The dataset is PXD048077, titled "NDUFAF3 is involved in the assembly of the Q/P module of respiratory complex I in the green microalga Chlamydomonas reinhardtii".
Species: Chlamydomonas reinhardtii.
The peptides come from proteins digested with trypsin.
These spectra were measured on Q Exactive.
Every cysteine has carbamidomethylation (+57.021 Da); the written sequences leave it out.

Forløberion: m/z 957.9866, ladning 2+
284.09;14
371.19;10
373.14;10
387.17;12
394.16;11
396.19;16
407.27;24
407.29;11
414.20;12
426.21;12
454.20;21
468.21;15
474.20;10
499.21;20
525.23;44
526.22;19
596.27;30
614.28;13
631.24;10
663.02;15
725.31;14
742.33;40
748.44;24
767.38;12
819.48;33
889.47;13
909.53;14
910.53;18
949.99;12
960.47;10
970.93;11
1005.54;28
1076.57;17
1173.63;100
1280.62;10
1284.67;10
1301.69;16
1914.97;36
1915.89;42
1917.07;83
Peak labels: 396.19 (b4-H2O), 407.27 (y3), 414.20 (b4), 525.23 (b5-H2O), 526.22 (b5-NH3), 596.27 (b6-H2O), 614.28 (b6), 725.31 (b7-NH3), 742.33 (b7), 748.44 (y6), 819.48 (y7), 1005.54 (y9), 1076.57 (y10), 1173.63 (y11), 1284.67 (y12-NH3), 1301.69 (y12), 1914.97 (prec)
Candidate: ELGNEAQPAGEAPMIFLK, probability 90%
Elemental formula: C85H135N21O27S
Monoisotopic mass: 1913.9557 Da
Explained intensity: 55%
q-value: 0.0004
Protein: Fumarylacetoacetase-like C-terminal domain-containing protein (CHLRE_12g549450v5, A0A2K3D692)
Precursor neutral mass: 1913.959 Da